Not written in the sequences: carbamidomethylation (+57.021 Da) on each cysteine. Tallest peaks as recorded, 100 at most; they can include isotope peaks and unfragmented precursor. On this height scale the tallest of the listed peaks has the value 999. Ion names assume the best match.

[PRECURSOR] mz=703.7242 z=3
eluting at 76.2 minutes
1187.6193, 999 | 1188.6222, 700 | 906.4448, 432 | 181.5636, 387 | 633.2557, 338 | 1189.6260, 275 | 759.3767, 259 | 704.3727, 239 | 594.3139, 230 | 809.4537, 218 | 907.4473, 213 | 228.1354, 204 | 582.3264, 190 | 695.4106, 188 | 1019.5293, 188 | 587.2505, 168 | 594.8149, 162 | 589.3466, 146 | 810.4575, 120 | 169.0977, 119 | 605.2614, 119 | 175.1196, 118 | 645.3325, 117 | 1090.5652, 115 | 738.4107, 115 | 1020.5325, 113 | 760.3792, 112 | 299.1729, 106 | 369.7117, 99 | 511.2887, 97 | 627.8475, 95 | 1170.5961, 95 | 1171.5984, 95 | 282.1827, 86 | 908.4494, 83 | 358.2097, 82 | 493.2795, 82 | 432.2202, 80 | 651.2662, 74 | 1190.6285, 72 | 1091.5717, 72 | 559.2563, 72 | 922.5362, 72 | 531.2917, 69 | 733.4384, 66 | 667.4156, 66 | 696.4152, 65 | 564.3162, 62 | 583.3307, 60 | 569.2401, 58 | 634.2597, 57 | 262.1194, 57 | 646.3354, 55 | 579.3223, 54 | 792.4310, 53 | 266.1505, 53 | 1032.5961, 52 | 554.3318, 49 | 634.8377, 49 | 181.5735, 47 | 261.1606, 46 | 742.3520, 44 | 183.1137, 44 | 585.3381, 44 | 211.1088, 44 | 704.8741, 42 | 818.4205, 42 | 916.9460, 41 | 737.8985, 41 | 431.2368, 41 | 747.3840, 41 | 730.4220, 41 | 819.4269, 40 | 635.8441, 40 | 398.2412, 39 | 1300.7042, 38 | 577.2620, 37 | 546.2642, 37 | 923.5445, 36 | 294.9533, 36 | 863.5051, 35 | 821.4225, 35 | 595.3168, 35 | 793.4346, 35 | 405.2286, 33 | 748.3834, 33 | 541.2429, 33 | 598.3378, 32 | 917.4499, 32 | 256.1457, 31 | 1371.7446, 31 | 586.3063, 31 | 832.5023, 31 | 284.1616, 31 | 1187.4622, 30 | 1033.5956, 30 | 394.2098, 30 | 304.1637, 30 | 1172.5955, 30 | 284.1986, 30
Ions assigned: 175.1196: y1 +R; 304.1637: y2 +E; 432.2202: y3 +Q; 531.2917: y4 +V; 266.1505: y4++; 645.3325: y5 +N; 759.3767: y6 +N; 906.4448: y7 +F; 1019.5293: y8 +I; 1090.5652: y9 +A; 1187.6193: y10 +P; 594.3139: y10++; 1300.7042: y11 +I; 1371.7446: y12 +A; 228.1354: b2 +IN; 511.2887: b5 +PSV; 738.4107: b7 +GK(+42.01); 369.7117: b7++; 809.4537: b8 +A; 405.2286: b8++; 922.5362: b9 +I; 742.3520: y6-NH3; 1170.5961: y10-NH3; 211.1088: b2-NH3; 394.2098: b4-H2O; 493.2795: b5-H2O; 792.4310: b8-NH3; 169.0977: PA internal; 261.1606: IF internal; 262.1194: FN internal; 282.1827: AIP internal; 284.1616: PSV internal; 299.1729: GK(+42.01)A internal; 398.2412: VGK(+42.01)A internal; 582.3264: PSVGK(+42.01)A internal; 583.3307: PSVGK(+42.01)A internal iso1; 594.8149: y10++ iso1; 595.3168: y10++ iso2; 646.3354: y5 iso1; 760.3792: y6 iso1; 793.4346: b8-NH3 iso1; 810.4575: b8 iso1; 907.4473: y7 iso1; 908.4494: y7 iso2; 923.5445: b9 iso1; 1020.5325: y8 iso1; 1091.5717: y9 iso1; 1171.5984: y10-NH3 iso1; 1172.5955: y10-NH3 iso2; 1188.6222: y10 iso1; 1189.6260: y10 iso2; 1190.6285: y10 iso3
Top hit: INPSVGK(+42.01)AIPAIFNNVQER
Confidence: confident, 99%
Modifications: acetylation on K7
Chemical formula: C94H153N27O28
Precursor error: +6.1 ppm
Intensity explained: 66%
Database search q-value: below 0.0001
Protein: SIT4-associating protein SAP155 (SAP155, P43612)
Species: Saccharomyces cerevisiae
Observed mass: 2108.151 Da
Residues the ladder does not order: I1-N2, P3-V5, G6-K7

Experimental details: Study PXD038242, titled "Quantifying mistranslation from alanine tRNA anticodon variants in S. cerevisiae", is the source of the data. The sample was sourced from Saccharomyces cerevisiae. Experimental condition: material: cells; medium: medium lacking leucine and uracil. For digestion, trypsin was used. Acquired on Orbitrap Eclipse with HCD.